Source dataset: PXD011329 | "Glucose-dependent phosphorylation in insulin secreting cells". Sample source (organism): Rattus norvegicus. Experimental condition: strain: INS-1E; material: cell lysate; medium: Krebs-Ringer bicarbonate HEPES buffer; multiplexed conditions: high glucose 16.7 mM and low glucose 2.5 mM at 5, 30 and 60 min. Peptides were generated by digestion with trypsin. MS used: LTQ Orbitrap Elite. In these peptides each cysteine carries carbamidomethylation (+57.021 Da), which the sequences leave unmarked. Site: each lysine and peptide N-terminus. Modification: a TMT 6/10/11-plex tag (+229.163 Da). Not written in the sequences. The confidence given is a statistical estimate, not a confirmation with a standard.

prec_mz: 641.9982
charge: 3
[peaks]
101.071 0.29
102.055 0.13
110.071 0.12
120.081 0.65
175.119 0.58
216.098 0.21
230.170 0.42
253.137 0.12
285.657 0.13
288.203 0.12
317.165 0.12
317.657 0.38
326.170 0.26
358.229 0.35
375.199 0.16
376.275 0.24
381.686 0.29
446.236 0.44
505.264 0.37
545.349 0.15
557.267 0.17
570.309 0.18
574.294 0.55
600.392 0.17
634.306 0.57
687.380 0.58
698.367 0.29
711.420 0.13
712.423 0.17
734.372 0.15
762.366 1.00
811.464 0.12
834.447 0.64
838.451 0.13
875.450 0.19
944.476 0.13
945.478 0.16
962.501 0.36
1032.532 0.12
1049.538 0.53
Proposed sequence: QM(ox)EQISQFLQAAER (99%)
Formula: C79[13C]4H135N22[15N]O27S
Calculated mass: 1922.9723 Da
Precursor error: +0.2 ppm
Cleavages seen: 11 of 13
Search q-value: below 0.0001
Source protein: Transgelin-2 (Tagln2, Q5XFX0)
Residues: 89-102
Taxon: Rattus norvegicus
Stretches of unproven order: S6-Q7, A12-E13
Fragment annotation: 175.119 (y1), 375.199 (y3), 446.236 (y4), 574.294 (y5), 687.380 (y6), 834.447 (y7), 1049.538 (y9), 358.229 (b1), 505.264 (b2), 634.306 (b3), 762.366 (b4), 875.450 (b5), 557.267 (y5-NH3), 945.478 (y8-NH3), 570.309 (b3-CH4SO), 698.367 (b4-CH4SO), 944.476 (b6-H2O), 734.372 (a4), 216.098 (internal SQ), 101.071 (imm(Q)), 102.055 (imm(E)), 120.081 (imm(F)), 230.170 (whole tag)